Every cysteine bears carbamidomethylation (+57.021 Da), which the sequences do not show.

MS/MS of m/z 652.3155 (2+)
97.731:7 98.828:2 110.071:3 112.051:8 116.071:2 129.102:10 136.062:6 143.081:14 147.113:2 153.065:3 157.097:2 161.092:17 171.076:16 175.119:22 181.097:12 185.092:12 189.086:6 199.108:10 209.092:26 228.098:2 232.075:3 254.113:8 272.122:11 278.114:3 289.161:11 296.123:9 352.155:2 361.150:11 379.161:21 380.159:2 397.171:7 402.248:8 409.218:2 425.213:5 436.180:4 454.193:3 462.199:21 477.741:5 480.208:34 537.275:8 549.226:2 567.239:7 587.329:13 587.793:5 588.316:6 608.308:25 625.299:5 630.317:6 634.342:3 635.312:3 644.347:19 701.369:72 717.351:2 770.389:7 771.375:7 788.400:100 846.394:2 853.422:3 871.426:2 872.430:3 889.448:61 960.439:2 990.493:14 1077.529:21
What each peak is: [(157.097, "internal PS-CO"), (161.092, "internal ST-CO"), (171.076, "internal ST-H2O"), (175.119, "y1"), (185.092, "internal PS"), (189.086, "internal ST"), (199.108, "a2"), (209.092, "b2-H2O"), (289.161, "y2"), (296.123, "b3-H2O"), (397.171, "b4-H2O"), (402.248, "y3"), (587.329, "y5"), (587.793, "y12++"), (644.347, "y6"), (701.369, "y7"), (770.389, "y8-H2O"), (771.375, "y8-NH3"), (788.400, "y8"), (872.430, "y9-NH3"), (889.448, "y9"), (990.493, "y10"), (1077.529, "y11")]
Peptide: EPSTTSGGGQLNR (very high)
Mods: none | Formula: C51H86N18O22 | Theoretical neutral mass: 1302.6164 Da | Precursor error: +0.0 ppm | Cleavages seen: 11 of 12 | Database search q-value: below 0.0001 | From protein: RAB11-binding protein RELCH (Relch, Q148V7) | Residues: 165-177 | Organism: Mus musculus | Residues whose order the peaks leave open: G9-Q10

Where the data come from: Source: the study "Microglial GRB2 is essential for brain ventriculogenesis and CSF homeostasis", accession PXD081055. Material from Mus musculus was analysed. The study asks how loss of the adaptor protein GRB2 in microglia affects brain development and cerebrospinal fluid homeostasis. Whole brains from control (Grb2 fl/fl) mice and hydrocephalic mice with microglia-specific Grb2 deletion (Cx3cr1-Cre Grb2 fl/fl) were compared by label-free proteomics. Conditions of this sample: material: whole brain; genotype: microglia-specific Grb2 knockout (Cx3cr1-Cre Grb2 fl/fl); health: hydrocephalus. Peptides were produced with trypsin as the protease. Mass spectrometer: Q Exactive Plus. Fragmentation method: HCD.